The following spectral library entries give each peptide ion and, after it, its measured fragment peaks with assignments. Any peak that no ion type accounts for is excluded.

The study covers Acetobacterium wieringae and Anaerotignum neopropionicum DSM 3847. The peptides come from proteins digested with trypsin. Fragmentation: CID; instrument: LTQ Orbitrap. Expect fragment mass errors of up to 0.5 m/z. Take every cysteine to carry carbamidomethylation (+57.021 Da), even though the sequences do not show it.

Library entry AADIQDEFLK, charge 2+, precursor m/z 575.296
(317.27 100.00) "y5-H2O 2+",
(499.39 19.01) "b5",
(536.33 47.51) "y4",
(651.57 38.98) "y5",
(779.34 93.78) "y6",
(890.70 56.32) "b8"
Confidence: very high

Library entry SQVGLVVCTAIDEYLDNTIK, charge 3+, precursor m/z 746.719
(361.28 28.84) "y3",
(433.72 21.77) "y7 2+",
(467.27 30.57) "b5-H2O",
(485.35 32.92) "b5",
(564.93 32.63) "b11 2+",
(566.26 25.42) "b6-H2O",
(584.31 84.16) "b6",
(590.19 67.75) "y5",
(612.51 44.95) "y10 2+",
(689.77 28.94) "y12-NH3 2+ or y12-H2O 2+",
(703.32 64.97) "y6",
(768.22 41.13) "b14 2+",
(825.02 80.10) "b15 2+",
(827.98 75.87) "y14 2+",
(962.59 65.60) "y17 2+",
(989.93 65.02) "b18 2+",
(995.39 33.79) "y8",
(1012.09 91.07) "y18 2+",
(1037.56 100.00) "b19-H2O 2+",
(1046.31 40.14) "b19 2+",
(1110.48 75.00) "y9"
Confidence: very high

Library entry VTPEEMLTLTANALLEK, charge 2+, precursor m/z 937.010
(389.40 2.94) "y3",
(502.29 2.48) "y4",
(687.49 30.71) "y6",
(741.32 4.49) "y7-NH3",
(758.44 23.50) "y7",
(800.17 15.08) "b7",
(828.19 30.00) "y15-H2O 2+",
(837.01 100.00) "y15 2+",
(859.47 70.26) "y8",
(860.51 2.47) "y8 isotope",
(883.34 4.71) "b8-H2O",
(901.26 4.99) "b8",
(927.87 3.60) "prec-H2O 2+",
(972.54 32.42) "y9",
(996.51 24.63) "b9-H2O",
(1014.41 25.44) "b9",
(1015.47 8.14) "b9 isotope",
(1073.62 32.98) "y10",
(1097.35 18.32) "b10-H2O",
(1098.24 3.96) "b10-H2O isotope",
(1115.53 12.04) "b10",
(1186.39 18.97) "b11 or y11",
(1282.55 5.69) "b12-H2O",
(1371.49 17.66) "b13",
(1484.41 23.35) "b14",
(1597.70 7.68) "b15",
(1726.82 14.75) "b16",
(1727.73 3.23) "b16 isotope"
Confidence: very high

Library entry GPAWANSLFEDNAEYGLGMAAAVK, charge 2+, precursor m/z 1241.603
(459.35 13.85) "y5",
(647.21 33.64) "y7",
(667.19 14.17) "b7-NH3",
(780.31 32.54) "b8-NH3",
(817.37 59.47) "y9",
(818.48 10.63) "y9 isotope",
(926.42 12.46) "b9-H2O",
(944.14 12.01) "b9",
(980.44 69.24) "y10",
(981.60 21.13) "y10 isotope",
(1129.05 16.60) "y21 2+",
(1171.49 9.75) "b11-NH3",
(1180.48 46.63) "y12",
(1188.45 34.08) "b11",
(1294.46 56.69) "y13",
(1295.53 17.57) "y13 isotope",
(1356.38 18.98) "b13-NH3",
(1409.58 77.00) "y14",
(1410.56 20.96) "y14 isotope",
(1502.53 12.99) "b14",
(1538.61 88.48) "y15",
(1539.73 18.53) "y15 isotope",
(1665.48 30.27) "b15",
(1685.59 100.00) "y16",
(1686.68 65.23) "y16 isotope",
(1798.66 40.36) "y17",
(1799.68 18.75) "y17 isotope",
(1817.71 15.17) "b17-H2O",
(1835.59 28.25) "b17",
(1885.75 39.70) "y18",
(1886.74 9.77) "y18 isotope",
(1999.69 26.49) "y19"
Confidence: high

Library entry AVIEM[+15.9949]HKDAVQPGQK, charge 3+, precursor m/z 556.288
(429.31 19.18) "y4",
(471.02 9.28) "b8 2+",
(485.75 4.77) "y9 2+",
(499.91 38.48) "y13 3+",
(506.22 2.40) "b9 2+",
(532.89 15.34) "y14 3+",
(692.68 22.36) "y12 2+",
(696.86 3.10) "b13 2+",
(749.15 100.00) "y13 2+"
Confidence: very high